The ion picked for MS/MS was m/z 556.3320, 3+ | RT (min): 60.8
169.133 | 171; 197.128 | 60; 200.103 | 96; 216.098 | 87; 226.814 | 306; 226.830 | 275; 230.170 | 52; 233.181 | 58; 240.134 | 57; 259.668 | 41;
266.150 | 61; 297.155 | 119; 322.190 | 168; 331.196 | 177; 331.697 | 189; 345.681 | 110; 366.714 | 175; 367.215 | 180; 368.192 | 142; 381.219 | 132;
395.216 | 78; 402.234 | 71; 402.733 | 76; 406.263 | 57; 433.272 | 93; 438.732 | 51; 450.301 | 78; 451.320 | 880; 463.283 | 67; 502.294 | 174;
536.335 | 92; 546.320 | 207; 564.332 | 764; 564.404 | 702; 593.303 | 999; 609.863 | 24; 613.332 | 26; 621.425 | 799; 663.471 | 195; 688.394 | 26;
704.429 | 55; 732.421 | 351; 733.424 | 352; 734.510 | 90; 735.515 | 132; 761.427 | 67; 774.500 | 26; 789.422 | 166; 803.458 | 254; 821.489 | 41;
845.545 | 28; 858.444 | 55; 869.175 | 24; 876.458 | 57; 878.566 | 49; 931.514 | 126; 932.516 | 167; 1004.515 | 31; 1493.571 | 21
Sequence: [TMTpro]-AGC[Carbamidomethyl]PVSQVLK[TMTpro]
Estimated confidence: 99%
Molecular formula: C61[13C]14H129N15[15N]4O20S; Error: +0.5 ppm; Share of listed intensity explained: 33%; Bonds covered: 7 of 9; Observed mass: 1665.974 Da; Order not shown by the fragments: A1-G2, P4-V5
Annotation:
169.133 | 171 [unassigned]; 197.128 | 60 [unassigned]; 200.103 | 96 [unassigned]; 216.098 | 87 [unassigned]; 226.814 | 306 [unassigned]; 226.830 | 275 [unassigned]; 230.170 | 52 [unassigned]; 233.181 | 58 [unassigned]; 240.134 | 57 [unassigned]; 259.668 | 41 [unassigned];
266.150 | 61 [unassigned]; 297.155 | 119 [unassigned]; 322.190 | 168 [unassigned]; 331.196 | 177 [unassigned]; 331.697 | 189 [unassigned]; 345.681 | 110 [unassigned]; 366.714 | 175 [unassigned]; 367.215 | 180 [unassigned]; 368.192 | 142 [unassigned]; 381.219 | 132 [unassigned];
395.216 | 78 [unassigned]; 402.234 | 71 [unassigned]; 402.733 | 76 [unassigned]; 406.263 | 57 [unassigned]; 433.272 | 93 [b2]; 438.732 | 51 [unassigned]; 450.301 | 78 [unassigned]; 451.320 | 880 [y1]; 463.283 | 67 [unassigned]; 502.294 | 174 [unassigned];
536.335 | 92 [unassigned]; 546.320 | 207 [unassigned]; 564.332 | 764 [unassigned]; 564.404 | 702 [y2]; 593.303 | 999 [b3]; 609.863 | 24 [unassigned]; 613.332 | 26 [unassigned]; 621.425 | 799 [unassigned]; 663.471 | 195 [y3]; 688.394 | 26 [unassigned];
704.429 | 55 [unassigned]; 732.421 | 351 [unassigned]; 733.424 | 352 [unassigned]; 734.510 | 90 [unassigned]; 735.515 | 132 [unassigned]; 761.427 | 67 [a5]; 774.500 | 26 [y4-NH3]; 789.422 | 166 [b5]; 803.458 | 254 [unassigned]; 821.489 | 41 [unassigned];
845.545 | 28 [unassigned]; 858.444 | 55 [b6-H2O]; 869.175 | 24 [unassigned]; 876.458 | 57 [b6]; 878.566 | 49 [y5]; 931.514 | 126 [unassigned]; 932.516 | 167 [unassigned]; 1004.515 | 31 [b7]; 1493.571 | 21 [unassigned]

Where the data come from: Digestion protease: trypsin. Run on Orbitrap Fusion Lumos.